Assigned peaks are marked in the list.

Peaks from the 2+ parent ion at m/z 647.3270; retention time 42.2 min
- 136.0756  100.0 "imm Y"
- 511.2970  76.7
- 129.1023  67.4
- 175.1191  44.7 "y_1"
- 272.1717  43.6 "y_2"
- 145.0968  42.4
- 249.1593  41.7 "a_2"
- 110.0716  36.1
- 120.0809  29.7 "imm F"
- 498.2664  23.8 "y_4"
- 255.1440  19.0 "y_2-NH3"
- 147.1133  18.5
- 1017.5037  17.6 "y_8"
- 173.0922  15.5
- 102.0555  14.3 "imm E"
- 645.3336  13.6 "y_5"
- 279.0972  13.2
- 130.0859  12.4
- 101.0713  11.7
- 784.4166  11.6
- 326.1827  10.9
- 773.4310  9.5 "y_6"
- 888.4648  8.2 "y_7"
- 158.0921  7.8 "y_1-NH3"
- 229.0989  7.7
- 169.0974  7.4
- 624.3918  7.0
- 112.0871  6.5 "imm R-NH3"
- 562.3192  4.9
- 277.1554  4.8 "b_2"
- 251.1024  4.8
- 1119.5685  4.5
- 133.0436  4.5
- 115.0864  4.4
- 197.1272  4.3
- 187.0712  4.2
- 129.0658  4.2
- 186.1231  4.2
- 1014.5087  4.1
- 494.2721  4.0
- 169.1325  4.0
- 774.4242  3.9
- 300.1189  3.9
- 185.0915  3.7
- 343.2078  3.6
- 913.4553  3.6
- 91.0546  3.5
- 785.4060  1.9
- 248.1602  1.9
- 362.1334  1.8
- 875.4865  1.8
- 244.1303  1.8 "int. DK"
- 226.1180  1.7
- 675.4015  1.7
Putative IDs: {"YIEDKFPEPR": 0.99}
Calculated monoisotopic mass: 1292.6401 Da
Precursor mass error: -0.5 ppm
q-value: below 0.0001
Neutral mass: 1292.639 Da
Residues the ladder does not order: Y1-I2, P7-E8

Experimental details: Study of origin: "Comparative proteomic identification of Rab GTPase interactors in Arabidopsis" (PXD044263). Taxonomy: Arabidopsis thaliana. The sample: strain: Col-0; material: roots; treatment: naphthyl acetic acid; dose: 5 µM; time: 3 days after treatment (17 days growth); medium: 0.3x Murashige and Skoog, 1% sucrose, liquid; extract: anti-GFP co-immunoprecipitation of crosslinked microsomes. Cleaved with trypsin. Analysis was carried out on Q Exactive.